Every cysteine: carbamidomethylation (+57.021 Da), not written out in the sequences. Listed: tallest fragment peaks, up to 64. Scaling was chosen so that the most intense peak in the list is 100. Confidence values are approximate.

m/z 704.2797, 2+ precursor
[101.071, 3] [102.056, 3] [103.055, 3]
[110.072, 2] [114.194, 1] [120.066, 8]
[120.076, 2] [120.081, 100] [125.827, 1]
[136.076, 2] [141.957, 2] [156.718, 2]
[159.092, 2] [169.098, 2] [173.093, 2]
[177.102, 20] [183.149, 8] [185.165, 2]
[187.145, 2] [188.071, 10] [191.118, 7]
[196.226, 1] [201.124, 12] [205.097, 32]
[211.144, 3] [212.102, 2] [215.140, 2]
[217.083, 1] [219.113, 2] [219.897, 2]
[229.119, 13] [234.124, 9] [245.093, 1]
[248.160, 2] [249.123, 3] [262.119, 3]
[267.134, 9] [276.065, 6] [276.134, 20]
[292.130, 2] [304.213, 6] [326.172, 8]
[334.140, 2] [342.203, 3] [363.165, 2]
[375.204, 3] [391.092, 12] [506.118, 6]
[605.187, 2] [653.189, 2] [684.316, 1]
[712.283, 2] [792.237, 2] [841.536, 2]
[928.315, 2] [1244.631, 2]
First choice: GFAFDCDDVNFT [likely]
Neutral mass: 1406.545 Da
Assignments:
* 102.06 = y1-H2O
* 120.07 = y1
* 120.08 = imm F
* 177.10 = a2
* 191.12 = int. FA-CO
* 205.10 = b2
* 219.11 = int. FA
* 234.12 = int. NF-CO
* 249.12 = y2-H2O
* 262.12 = int. NF
* 267.13 = y2
* 276.07 = int. DC
* 276.13 = b3
* 334.14 = int. AFD
* 363.17 = y3-H2O
* 391.09 = int. DCD
* 506.12 = int. DCDD
* 928.32 = b8

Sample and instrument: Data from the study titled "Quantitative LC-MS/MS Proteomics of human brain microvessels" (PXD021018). Sample source (organism): Homo sapiens. Peptides were produced with trypsin as the protease. Peptides were fragmented with HCD and the spectra were recorded on Q Exactive HF.